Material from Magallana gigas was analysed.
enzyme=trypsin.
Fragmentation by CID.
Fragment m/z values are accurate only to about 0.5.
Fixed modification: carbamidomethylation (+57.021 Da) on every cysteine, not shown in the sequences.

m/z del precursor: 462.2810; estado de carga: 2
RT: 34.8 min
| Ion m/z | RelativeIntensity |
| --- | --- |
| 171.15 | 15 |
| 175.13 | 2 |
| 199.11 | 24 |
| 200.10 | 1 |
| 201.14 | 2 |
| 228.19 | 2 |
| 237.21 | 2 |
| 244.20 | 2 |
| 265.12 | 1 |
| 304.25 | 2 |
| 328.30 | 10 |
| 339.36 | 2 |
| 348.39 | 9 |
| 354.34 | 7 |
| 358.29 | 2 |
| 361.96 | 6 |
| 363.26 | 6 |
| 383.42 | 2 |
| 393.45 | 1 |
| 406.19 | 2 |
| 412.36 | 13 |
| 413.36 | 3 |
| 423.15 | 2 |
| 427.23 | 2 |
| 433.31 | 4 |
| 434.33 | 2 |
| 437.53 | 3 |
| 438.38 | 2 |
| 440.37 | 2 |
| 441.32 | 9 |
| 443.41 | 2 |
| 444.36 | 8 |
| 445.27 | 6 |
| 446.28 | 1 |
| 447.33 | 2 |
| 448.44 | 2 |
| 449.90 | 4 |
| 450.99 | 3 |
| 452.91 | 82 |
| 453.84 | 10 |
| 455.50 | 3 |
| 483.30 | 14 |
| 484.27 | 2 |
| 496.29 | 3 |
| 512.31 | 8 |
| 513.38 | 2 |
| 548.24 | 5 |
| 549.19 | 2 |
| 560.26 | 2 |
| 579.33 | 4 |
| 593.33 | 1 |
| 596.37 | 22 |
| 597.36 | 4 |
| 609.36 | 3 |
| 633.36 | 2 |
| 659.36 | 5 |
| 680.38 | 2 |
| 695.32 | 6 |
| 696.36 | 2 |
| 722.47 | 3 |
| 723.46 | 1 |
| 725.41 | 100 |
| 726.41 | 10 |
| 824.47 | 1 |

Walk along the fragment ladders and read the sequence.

At charge 2+, a precursor m/z of 462.2810 gives a neutral mass of 922.547 Da.

y series, read from the C-terminus, beginning at water plus a proton (19.018):
y? 412.36: +393.34 = a gap that this step does not resolve
y? 483.30: +70.94 = A
y? 596.37: +113.07 = L/I
y? 725.41: +129.04 = E
The whole peptide (MH+) lies 198.14 above the last y ion, matching a gap, perhaps P + T, or V + V

Here is the b series, read from the N-terminus and starting from a proton (1.007):
b2 199.11: +198.10 = a gap, perhaps P + T, or V + V
b3 328.30: +129.19 = E
b4 441.32: +113.02 = L/I
b5 512.31: +70.99 = A
b6 609.36: +97.05 = P
b7 680.38: +71.02 = A
Whole peptide (MH+, less water) minus the last b ion: 225.16 = a gap, perhaps K/Q + P

Sequence with mass gaps: <198.10>ELAPA<225.16>. L = Leu or Ile.

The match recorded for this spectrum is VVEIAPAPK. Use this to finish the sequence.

VV accounts for the 198.10 gap (calc. 198.137).
PK accounts for the 225.16 gap (calc. 225.148).
The peptide's calculated mass is 922.549 Da.

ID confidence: 99%
Peaks accounted for: 171.15 (a2) | 199.11 (b2) | 328.30 (b3) | 363.26 (y7++) | 412.36 (y4) | 413.36 (y4 13C) | 441.32 (b4) | 452.91 (precursor-H2O++) | 483.30 (y5) | 484.27 (y5 13C) | 512.31 (b5) | 513.38 (b5 13C) | 579.33 (y6-NH3) | 596.37 (y6) | 597.36 (y6 13C) | 609.36 (b6) | 680.38 (b7) | 725.41 (y7) | 726.41 (y7 13C)